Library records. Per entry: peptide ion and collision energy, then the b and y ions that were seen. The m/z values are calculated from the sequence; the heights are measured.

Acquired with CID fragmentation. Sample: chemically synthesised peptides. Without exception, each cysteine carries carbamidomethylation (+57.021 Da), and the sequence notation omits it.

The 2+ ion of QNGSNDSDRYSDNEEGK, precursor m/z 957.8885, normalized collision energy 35
300.130|1 [b3]; 333.177|4 [y3]; 387.162|1 [b4]; 462.219|2 [y4]; 471.196|1 [y8^2+]; 501.205|1 [b5];
549.247|2 [y9^2+]; 569.231|1 [b10^2+]; 576.262|46 [y5]; 606.760|1 [y10^2+]; 612.747|1 [b11^2+]; 616.232|4 [b6];
650.276|16 [y11^2+]; 670.261|1 [b12^2+]; 691.289|3 [y6]; 703.264|1 [b7]; 707.789|1 [y12^2+]; 727.282|1 [b13^2+];
764.811|1 [y13^2+]; 778.321|6 [y7]; 791.804|1 [b14^2+]; 818.291|5 [b8]; 836.838|14 [y15^2+]; 856.325|4 [b15^2+];
884.836|14 [b16^2+]; 893.859|6 [y16^2+]; 941.385|100 [y8]; 974.392|1 [b9]; 1097.486|28 [y9]; 1137.456|2 [b10];
1212.513|1 [y10]; 1224.488|2 [b11]; 1299.545|18 [y11]; 1339.515|17 [b12]; 1414.572|3 [y12]; 1453.557|1 [b13];
1528.615|1 [y13]; 1582.600|3 [b14]; 1615.647|1 [y14]; 1672.668|1 [y15]; 1711.643|3 [b15]; 1768.664|1 [b16];
1786.711|1 [y16]

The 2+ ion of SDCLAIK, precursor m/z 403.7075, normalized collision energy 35
147.113|20 [y1]; 203.066|32 [b2]; 260.197|17 [y2]; 302.678|7 [y5^2+]; 331.234|19 [y3]; 360.191|4 [y6^2+];
363.097|9 [b3]; 444.318|16 [y4]; 476.181|4 [b4]; 547.218|15 [b5]; 604.349|100 [y5]; 660.302|23 [b6];
719.376|7 [y6]

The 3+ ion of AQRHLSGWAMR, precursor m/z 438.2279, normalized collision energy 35
175.119|14 [y1]; 178.606|2 [b3^2+]; 189.102|2 [y3^2+]; 200.103|7 [b2]; 247.135|17 [b4^2+]; 282.142|7 [y4^2+];
303.677|79 [b5^2+]; 306.159|13 [y2]; 310.652|4 [y5^2+]; 347.193|91 [b6^2+]; 354.168|8 [y6^2+]; 356.204|12 [b3];
375.704|32 [b7^2+]; 377.197|54 [y3]; 468.744|33 [b8^2+]; 479.240|8 [y8^2+]; 493.263|90 [b4]; 504.262|26 [b9^2+];
557.290|47 [y9^2+]; 563.276|31 [y4]; 569.782|11 [b10^2+]; 606.347|13 [b5]; 620.297|100 [y5]; 621.320|49 [y10^2+];
693.379|4 [b6]; 707.329|99 [y6]; 750.401|4 [b7]; 820.413|8 [y7]; 936.480|1 [b8]; 1007.517|1 [b9]

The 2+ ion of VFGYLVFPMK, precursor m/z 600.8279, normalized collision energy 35
247.144|19 [b2]; 278.153|1 [y2]; 304.166|6 [b3]; 311.175|1 [y5^2+]; 375.206|27 [y3]; 449.249|1 [y7^2+];
467.229|13 [b4]; 477.760|3 [y8^2+]; 522.274|63 [y4]; 551.294|9 [y9^2+]; 580.313|29 [b5]; 621.343|33 [y5];
679.381|49 [b6]; 734.427|44 [y6]; 826.450|21 [b7]; 897.490|9 [y7]; 923.503|1 [b8]; 954.512|100 [y8];
1054.543|7 [b9]; 1101.580|6 [y9]

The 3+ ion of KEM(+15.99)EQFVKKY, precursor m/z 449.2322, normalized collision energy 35
182.081|94 [y1]; 203.094|100 [b3^2+]; 258.145|8 [b2]; 267.615|4 [b4^2+]; 269.173|12 [y4^2+]; 310.176|40 [y2];
342.708|18 [y5^2+]; 405.179|10 [b6^2+]; 405.180|10 [b3]; 406.737|55 [y6^2+]; 438.271|94 [y3]; 454.713|3 [b7^2+];
471.258|7 [y7^2+]; 518.760|10 [b8^2+]; 534.223|37 [b4]; 537.340|44 [y4]; 544.776|23 [y8^2+]; 609.297|75 [y9^2+];
662.281|18 [b5]; 684.408|33 [y5]; 809.350|9 [b6]; 812.466|2 [y6]; 908.418|8 [b7]; 941.509|1 [y7];
1036.513|8 [b8]

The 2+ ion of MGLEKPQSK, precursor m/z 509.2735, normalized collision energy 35
147.113|1 [y1]; 189.069|17 [b2]; 230.132|1 [y4^2+]; 234.145|11 [y2]; 280.149|1 [b5^2+]; 294.179|1 [y5^2+];
302.153|26 [b3]; 358.701|3 [y6^2+]; 362.203|2 [y3]; 415.243|59 [y7^2+]; 431.196|34 [b4]; 436.221|2 [b8^2+];
443.753|100 [y8^2+]; 459.256|78 [y4]; 559.291|8 [b5]; 587.351|62 [y5]; 656.344|2 [b6]; 716.394|55 [y6];
784.402|18 [b7]; 829.478|13 [y7]; 871.434|16 [b8]; 886.499|34 [y8]

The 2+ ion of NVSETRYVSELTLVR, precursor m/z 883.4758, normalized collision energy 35
274.187|1 [y2]; 301.151|1 [b3]; 387.271|4 [y3]; 409.243|1 [y7^2+]; 430.193|2 [b4]; 475.241|1 [b8^2+];
488.319|7 [y4]; 518.757|1 [b9^2+]; 531.241|1 [b5]; 540.308|1 [y9^2+]; 583.278|5 [b10^2+]; 601.403|41 [y5];
618.359|8 [y10^2+]; 668.883|100 [y11^2+]; 687.342|10 [b6]; 690.344|5 [b12^2+]; 730.446|6 [y6]; 733.404|8 [y12^2+];
776.920|11 [y13^2+]; 796.420|2 [b14^2+]; 817.478|33 [y7]; 826.454|9 [y14^2+]; 850.405|5 [b7]; 916.546|20 [y8];
949.474|15 [b8]; 1036.506|6 [b9]; 1079.609|36 [y9]; 1165.548|41 [b10]; 1235.711|1 [y10]; 1278.632|8 [b11];
1336.758|4 [y11]; 1379.680|9 [b12]; 1465.801|3 [y12]; 1492.764|16 [b13]; 1552.833|1 [y13]; 1591.833|23 [b14]

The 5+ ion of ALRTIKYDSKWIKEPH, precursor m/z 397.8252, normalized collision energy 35
127.068|1 [y2^2+]; 156.077|2 [y1]; 171.118|1 [b3^2+]; 185.128|1 [b2]; 191.590|1 [y3^2+]; 208.455|1 [y5^3+];
221.642|1 [b4^2+]; 253.130|4 [y2]; 255.637|1 [y4^2+]; 270.482|1 [y6^3+]; 278.184|1 [b5^2+]; 282.845|1 [b7^3+];
312.179|1 [y5^2+]; 313.180|1 [y7^3+]; 321.187|1 [b8^3+]; 341.230|1 [b3]; 342.191|100 [y8^3+]; 342.232|100 [b6^2+];
350.198|1 [b9^3+]; 380.533|1 [y9^3+]; 382.172|1 [y3]; 392.896|1 [b10^3+]; 405.219|2 [y6^2+]; 423.763|1 [b7^2+];
434.887|1 [y10^3+]; 442.277|1 [b4]; 454.922|1 [b11^3+]; 469.266|1 [y7^2+]; 477.586|2 [y11^3+]; 481.277|62 [b8^2+];
492.617|1 [b12^3+]; 510.267|2 [y4]; 512.782|1 [y8^2+]; 515.280|1 [y12^3+]; 524.793|1 [b9^2+]; 535.315|1 [b13^3+];
555.361|3 [b5]; 570.296|1 [y9^2+]; 578.330|1 [b14^3+]; 588.840|1 [b10^2+]; 600.997|1 [y14^3+]; 610.681|1 [b15^3+];
623.351|1 [y5]; 651.828|1 [y10^2+]; 681.880|1 [b11^2+]; 683.456|1 [b6]; 715.875|1 [y11^2+]; 738.422|1 [b12^2+];
772.417|1 [y12^2+]; 809.430|1 [y6]; 822.941|1 [y13^2+]; 846.520|1 [b7]; 961.547|1 [b8]

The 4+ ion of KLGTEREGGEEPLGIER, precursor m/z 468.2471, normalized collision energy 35
152.584|1 [y2^2+]; 175.119|5 [y1]; 209.126|2 [y3^2+]; 229.138|1 [b6^3+]; 237.637|11 [y4^2+]; 242.186|1 [b2];
265.153|1 [b5^2+]; 272.152|1 [b7^3+]; 291.159|1 [b8^3+]; 294.179|1 [y5^2+]; 299.208|1 [b3]; 304.162|17 [y2];
310.166|1 [b9^3+]; 342.706|33 [y6^2+]; 343.203|16 [b6^2+]; 353.181|1 [b10^3+]; 396.195|7 [b11^3+]; 400.255|2 [b4];
407.227|5 [y7^2+]; 407.725|5 [b7^2+]; 417.246|12 [y3]; 428.546|37 [b12^3+]; 436.235|4 [b8^2+]; 466.240|1 [b13^3+];
471.748|1 [y8^2+]; 474.267|100 [y4]; 485.248|13 [b14^3+]; 500.259|5 [y9^2+]; 522.942|7 [b15^3+]; 529.267|15 [b10^2+];
529.298|15 [b5]; 543.601|4 [y15^3+]; 565.956|2 [b16^3+]; 581.295|16 [y16^3+]; 587.351|9 [y5]; 593.789|96 [b11^2+];
642.315|85 [b12^2+]; 671.341|1 [y12^2+]; 684.404|6 [y6]; 685.399|3 [b6]; 698.857|35 [b13^2+]; 727.368|10 [b14^2+];
783.910|1 [b15^2+]; 786.387|1 [y14^2+]; 813.446|1 [y7]; 814.442|2 [b7]; 814.897|1 [y15^2+]; 848.431|1 [b16^2+];
871.439|1 [y16^2+]; 871.463|1 [b8]; 928.485|1 [b9]; 942.489|1 [y8]; 1056.532|1 [y10]; 1057.527|1 [b10];
1186.570|1 [b11]

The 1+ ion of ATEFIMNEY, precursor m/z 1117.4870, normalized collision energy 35
311.124|1 [y2]; 425.167|1 [y3]; 449.203|4 [b4]; 556.207|9 [y4]; 562.287|15 [b5]; 669.291|8 [y5];
693.328|17 [b6]; 807.371|14 [b7]; 816.360|8 [y6]; 936.413|100 [b8]; 945.402|4 [y7]; 1046.450|1 [y8]

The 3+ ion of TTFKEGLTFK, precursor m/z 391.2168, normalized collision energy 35
147.113|1 [y1]; 198.118|1 [y3^2+]; 203.103|10 [b2]; 239.637|1 [b4^2+]; 254.660|1 [y4^2+]; 283.171|1 [y5^2+];
294.181|1 [y2]; 304.158|1 [b5^2+]; 332.669|1 [b6^2+]; 347.692|1 [y6^2+]; 350.171|1 [b3]; 395.229|2 [y3];
411.740|2 [y7^2+]; 439.735|1 [b8^2+]; 478.266|1 [b4]; 485.274|100 [y8^2+]; 508.313|1 [y4]; 513.269|1 [b9^2+];
535.798|9 [y9^2+]; 565.334|1 [y5]; 607.309|1 [b5]; 664.330|1 [b6]; 694.377|2 [y6]; 777.414|1 [b7];
822.472|1 [y7]; 878.462|1 [b8]; 969.540|1 [y8]

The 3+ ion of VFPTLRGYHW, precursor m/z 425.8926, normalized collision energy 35
205.097|3 [y1]; 247.144|15 [b2]; 253.113|1 [y3^2+]; 281.624|1 [y4^2+]; 342.156|1 [y2]; 344.197|5 [b3];
357.719|2 [b6^2+]; 359.675|1 [y5^2+]; 386.229|1 [b7^2+]; 445.245|1 [b4]; 466.741|1 [y7^2+]; 505.219|1 [y3];
515.267|100 [y8^2+]; 558.329|1 [b5]; 562.241|1 [y4]; 588.801|5 [y9^2+]; 714.430|1 [b6]; 718.342|1 [y5];
771.451|1 [b7]; 831.426|1 [y6]